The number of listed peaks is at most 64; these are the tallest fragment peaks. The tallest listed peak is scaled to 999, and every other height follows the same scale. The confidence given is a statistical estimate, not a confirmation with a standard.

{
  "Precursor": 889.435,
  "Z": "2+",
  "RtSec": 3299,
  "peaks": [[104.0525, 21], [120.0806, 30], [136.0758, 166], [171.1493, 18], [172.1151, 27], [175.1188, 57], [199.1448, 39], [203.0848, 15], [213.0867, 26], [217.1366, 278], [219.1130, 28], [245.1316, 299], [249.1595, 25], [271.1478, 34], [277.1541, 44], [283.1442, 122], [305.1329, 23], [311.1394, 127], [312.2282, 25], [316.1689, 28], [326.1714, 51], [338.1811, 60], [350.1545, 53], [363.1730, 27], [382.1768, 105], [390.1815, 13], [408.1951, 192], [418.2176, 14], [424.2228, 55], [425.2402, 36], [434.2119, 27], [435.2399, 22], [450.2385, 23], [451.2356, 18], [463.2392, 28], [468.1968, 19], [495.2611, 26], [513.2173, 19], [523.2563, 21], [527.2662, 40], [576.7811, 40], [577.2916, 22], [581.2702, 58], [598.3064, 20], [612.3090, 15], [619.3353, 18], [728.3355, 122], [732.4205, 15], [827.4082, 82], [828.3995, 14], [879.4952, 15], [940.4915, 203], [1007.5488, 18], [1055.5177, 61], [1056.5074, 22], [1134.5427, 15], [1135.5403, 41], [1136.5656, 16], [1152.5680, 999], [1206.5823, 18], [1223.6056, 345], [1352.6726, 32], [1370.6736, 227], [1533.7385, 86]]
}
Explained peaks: 175.1188 -> y1 | 338.1811 -> y2 | 581.2702 -> y4 | 728.3355 -> y5 | 827.4082 -> y6 | 940.4915 -> y7 | 1055.5177 -> y8 | 1152.5680 -> y9 | 1223.6056 -> y10 | 612.3090 -> y10++ | 1370.6736 -> y11 | 1533.7385 -> y12 | 245.1316 -> b2 | 408.1951 -> b3 | 1135.5403 -> y9-NH3 | 1206.5823 -> y10-NH3 | 1352.6726 -> y11-H2O | 390.1815 -> b3-H2O | 217.1366 -> a2 | 213.0867 -> int(PD) | 219.1130 -> int(FA) | 249.1595 -> int(LY-CO) | 277.1541 -> int(LY) | 283.1442 -> int(YF-CO) | 311.1394 -> int(YF) | 326.1714 -> int(PDL) | 382.1768 -> int(YFA) | 424.2228 -> int(LYF) | 425.2402 -> int(PDLV) | 495.2611 -> int(LYFA) | 104.0525 -> M immonium | 120.0806 -> F immonium | 136.0758 -> Y immonium
Interpretation: MLYFAPDLVFNEYR
Match confidence: confident
Runners-up: none in contention
Mods: none; Formula: C85H120N18O22S; Explained intensity: 85%; Order taken from the database: M1-L2, N11-E12

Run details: Conditions of this sample: run type: standard. The method of fragmentation was HCD. These are synthetic peptides, not a digest.